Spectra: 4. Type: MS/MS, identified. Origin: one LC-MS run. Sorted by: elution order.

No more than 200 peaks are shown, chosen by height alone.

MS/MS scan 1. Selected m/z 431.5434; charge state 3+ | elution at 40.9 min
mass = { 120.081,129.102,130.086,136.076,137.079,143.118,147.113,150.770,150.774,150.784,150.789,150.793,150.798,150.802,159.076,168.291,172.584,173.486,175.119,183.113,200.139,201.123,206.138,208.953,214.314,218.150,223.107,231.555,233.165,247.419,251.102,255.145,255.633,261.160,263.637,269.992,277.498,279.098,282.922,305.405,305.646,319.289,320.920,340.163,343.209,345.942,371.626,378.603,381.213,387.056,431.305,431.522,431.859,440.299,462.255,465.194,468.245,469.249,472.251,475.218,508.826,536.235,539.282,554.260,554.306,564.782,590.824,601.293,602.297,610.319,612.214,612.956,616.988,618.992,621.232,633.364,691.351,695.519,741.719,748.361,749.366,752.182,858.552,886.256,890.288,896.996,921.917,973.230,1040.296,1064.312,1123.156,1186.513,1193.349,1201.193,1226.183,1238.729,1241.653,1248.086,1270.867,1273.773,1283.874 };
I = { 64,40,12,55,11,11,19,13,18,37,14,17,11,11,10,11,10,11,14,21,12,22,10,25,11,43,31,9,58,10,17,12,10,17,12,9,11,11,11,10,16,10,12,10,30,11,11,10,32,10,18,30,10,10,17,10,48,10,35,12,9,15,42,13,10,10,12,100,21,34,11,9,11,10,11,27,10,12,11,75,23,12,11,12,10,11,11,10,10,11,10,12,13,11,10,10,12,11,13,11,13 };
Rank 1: FKDYEAASYAK
ID confidence: near certain, 99%
Elemental formula: C60H85N13O19
Precursor mass error: -0.1 ppm
Neutral mass: 1291.608 Da
Annotated peaks: Imm-F (120.08); y1-H2O (129.10); y1-NH3 (130.09); Imm-Y (136.08); Imm-Y+i (137.08); y1 (147.11); y2-H2O (200.14); y2-NH3 (201.12); y2 (218.15); y3 (381.21); y4 (468.25); y4+i (469.25); internal KDYE (536.24); y5 (539.28); b4 (554.26); y6 (610.32)

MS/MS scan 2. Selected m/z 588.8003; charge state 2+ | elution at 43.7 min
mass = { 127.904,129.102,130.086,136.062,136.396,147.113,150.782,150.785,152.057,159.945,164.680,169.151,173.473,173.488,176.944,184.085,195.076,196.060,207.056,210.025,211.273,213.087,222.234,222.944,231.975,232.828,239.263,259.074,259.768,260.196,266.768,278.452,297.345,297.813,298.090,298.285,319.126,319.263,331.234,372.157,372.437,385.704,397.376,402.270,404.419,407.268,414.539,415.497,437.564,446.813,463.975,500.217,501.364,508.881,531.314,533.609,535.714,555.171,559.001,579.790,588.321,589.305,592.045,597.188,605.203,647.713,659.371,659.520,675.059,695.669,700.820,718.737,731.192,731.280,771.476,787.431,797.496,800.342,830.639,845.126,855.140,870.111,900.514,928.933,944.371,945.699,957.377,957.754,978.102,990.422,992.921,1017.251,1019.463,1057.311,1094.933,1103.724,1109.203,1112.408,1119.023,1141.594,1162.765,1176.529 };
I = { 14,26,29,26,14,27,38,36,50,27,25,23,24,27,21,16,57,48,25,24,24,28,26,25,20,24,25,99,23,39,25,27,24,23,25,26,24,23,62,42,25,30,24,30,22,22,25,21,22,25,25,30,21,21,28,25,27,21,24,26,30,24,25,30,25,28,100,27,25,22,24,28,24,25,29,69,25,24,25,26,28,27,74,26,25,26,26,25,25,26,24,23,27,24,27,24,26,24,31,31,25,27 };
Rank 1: EM[Oxidation]LQQEAALK
ID confidence: near certain, 99%
Elemental formula: C49H85N13O18S
Precursor mass error: +0.4 ppm
Neutral mass: 1175.586 Da
Annotated peaks: y1-H2O (129.10); y1-NH3 (130.09); y1 (147.11); b2-CH4SO (213.09); b2-H2O (259.07); y2 (260.20); y3 (331.23); b3-H2O (372.16); y7-NH3^2 (385.70); y4 (402.27); b4-H2O (500.22); y5 (531.31); parent-H2O^2 (579.79); y6 (659.37); y7 (787.43); y8 (900.51)

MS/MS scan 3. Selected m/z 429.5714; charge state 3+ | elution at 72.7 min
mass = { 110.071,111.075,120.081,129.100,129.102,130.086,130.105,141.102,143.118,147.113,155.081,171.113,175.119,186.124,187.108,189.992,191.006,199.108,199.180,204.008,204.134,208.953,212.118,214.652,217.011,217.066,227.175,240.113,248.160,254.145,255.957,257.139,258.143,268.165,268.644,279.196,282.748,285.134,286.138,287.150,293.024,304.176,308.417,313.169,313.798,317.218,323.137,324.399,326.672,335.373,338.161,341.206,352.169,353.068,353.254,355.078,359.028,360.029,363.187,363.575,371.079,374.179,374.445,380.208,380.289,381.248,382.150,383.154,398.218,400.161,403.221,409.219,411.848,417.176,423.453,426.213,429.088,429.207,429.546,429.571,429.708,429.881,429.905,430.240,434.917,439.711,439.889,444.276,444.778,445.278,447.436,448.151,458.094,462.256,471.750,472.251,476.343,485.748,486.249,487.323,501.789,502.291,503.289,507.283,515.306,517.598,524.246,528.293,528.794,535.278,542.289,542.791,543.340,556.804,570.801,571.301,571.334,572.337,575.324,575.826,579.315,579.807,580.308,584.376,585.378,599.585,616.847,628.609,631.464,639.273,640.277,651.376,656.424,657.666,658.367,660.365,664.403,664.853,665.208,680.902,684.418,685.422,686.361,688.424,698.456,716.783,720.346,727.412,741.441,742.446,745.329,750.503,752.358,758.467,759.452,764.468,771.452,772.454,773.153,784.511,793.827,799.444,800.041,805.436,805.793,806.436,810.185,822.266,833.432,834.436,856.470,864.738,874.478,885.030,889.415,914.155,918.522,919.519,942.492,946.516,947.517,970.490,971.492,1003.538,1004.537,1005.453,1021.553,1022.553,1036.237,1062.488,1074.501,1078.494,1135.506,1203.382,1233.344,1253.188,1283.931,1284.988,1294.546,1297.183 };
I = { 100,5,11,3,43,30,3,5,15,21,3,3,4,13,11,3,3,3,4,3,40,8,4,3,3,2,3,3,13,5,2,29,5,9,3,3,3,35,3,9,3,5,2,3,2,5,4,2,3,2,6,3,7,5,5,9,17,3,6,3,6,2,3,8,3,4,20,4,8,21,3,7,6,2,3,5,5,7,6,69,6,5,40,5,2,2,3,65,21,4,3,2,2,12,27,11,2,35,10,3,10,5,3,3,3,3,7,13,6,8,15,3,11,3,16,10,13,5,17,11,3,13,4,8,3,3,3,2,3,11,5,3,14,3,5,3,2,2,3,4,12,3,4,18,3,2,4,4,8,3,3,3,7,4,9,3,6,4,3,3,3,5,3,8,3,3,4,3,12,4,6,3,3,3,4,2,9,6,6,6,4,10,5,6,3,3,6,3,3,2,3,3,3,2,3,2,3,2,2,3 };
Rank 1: HFDFRPGLIGK
ID confidence: near certain, 99%
Elemental formula: C61H91N17O14
Precursor mass error: -0.6 ppm
Neutral mass: 1285.692 Da
Annotated peaks: Imm-H (110.07); Imm-H+i (111.08); Imm-F (120.08); y1-H2O (129.10); y1-NH3 (130.09); y1-H2O+i (130.11); internal GL-CO (143.12); y1 (147.11); internal PG (155.08); internal GL (171.11); y2-H2O (186.12); y2-NH3 (187.11); internal LI-CO (199.18); y2 (204.13); internal LI (227.18); a2 (257.14); a2+i (258.14); internal PGL (268.17); b2 (285.13); b2+i (286.14); internal FR (304.18); y3 (317.22); b5^2 (352.17); internal PGLI (381.25); b3-H2O (382.15); b3-H2O+i (383.15); b3 (400.16); parent^3 (429.57); parent^3+i (429.91); parent^3+2i (430.24); y8^2 (444.28); y8^2+i (444.78); y8^2+2i (445.28); b8^2 (485.75); b8^2+i (486.25); y5 (487.32); y9^2 (501.79); y9^2+i (502.29); b9^2 (542.29); b9^2+i (542.79); b10^2 (570.80); b10^2+i (571.30); y10^2 (575.32); y10^2+i (575.83); y6 (584.38); y6+i (585.38); a8 (942.49); b8 (970.49); b8+i (971.49)

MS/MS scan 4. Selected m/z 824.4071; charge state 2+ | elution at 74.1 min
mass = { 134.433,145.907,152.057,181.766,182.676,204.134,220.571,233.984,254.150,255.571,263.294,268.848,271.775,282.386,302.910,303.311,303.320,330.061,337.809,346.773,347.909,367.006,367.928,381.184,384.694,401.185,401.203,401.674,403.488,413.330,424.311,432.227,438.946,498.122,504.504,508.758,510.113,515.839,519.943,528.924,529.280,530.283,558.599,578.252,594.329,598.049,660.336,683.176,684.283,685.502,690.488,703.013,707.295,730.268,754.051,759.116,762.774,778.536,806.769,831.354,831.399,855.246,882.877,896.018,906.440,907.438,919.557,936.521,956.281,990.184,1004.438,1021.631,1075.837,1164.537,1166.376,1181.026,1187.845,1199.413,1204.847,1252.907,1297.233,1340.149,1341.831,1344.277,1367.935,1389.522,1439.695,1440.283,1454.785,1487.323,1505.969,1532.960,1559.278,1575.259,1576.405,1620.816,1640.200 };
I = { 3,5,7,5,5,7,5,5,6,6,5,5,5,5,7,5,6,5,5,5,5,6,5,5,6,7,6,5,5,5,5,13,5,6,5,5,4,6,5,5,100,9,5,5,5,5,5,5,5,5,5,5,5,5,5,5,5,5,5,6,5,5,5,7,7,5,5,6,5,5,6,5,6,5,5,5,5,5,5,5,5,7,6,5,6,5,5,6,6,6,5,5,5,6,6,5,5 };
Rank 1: ATVENNLDYVPPMGK
ID confidence: very likely, 90%
Elemental formula: C72H114N18O24S
Precursor mass error: +1.4 ppm
Neutral mass: 1646.800 Da
Annotated peaks: y2 (204.13); b3-H2O (254.15); b4 (401.20); y4 (432.23); y5 (529.28); y5+i (530.28); y8 (906.44); y8+i (907.44)

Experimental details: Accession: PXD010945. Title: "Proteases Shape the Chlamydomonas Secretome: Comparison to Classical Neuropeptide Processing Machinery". The analysed material came from Chlamydomonas reinhardtii. Experimental condition: material: soluble secretome of mating gametes; extract: SDS-PAGE gel slice, tryptic digest. The protease used was trypsin. For these measurements the instrument was Orbitrap Fusion.